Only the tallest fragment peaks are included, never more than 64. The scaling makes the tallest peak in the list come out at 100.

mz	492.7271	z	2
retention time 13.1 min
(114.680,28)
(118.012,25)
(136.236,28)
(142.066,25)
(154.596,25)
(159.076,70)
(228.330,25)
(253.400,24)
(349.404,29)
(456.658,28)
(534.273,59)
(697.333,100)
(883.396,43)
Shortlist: {"TGEYMERV": "99%"}
Mass error: +1.4 ppm | Bond coverage: 4 of 7 | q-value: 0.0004 | From protein: Elongation factor P (efp, A0A4P9CCF5) | Protein positions: 178-185 | Organism: Eubacterium maltosivorans | Observed mass: 983.440 Da | Stretches of unproven order: M5-V8
Matched peaks: 534.273 [y4], 697.333 [y5], 883.396 [y7], 159.076 [b2]

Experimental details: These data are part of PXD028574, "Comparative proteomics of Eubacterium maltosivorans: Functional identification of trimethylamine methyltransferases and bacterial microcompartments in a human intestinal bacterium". The analysed material came from Eubacterium maltosivorans. Conditions of this sample: material: cells; medium: basal medium with 2.5 g/L peptone and 2.5 g/L yeast extract; treatment: betaine; dose: 20 mM; time: late exponential phase. Proteolysis: trypsin. For these measurements the instrument was Orbitrap Exploris 480 and fragmentation was done by HCD.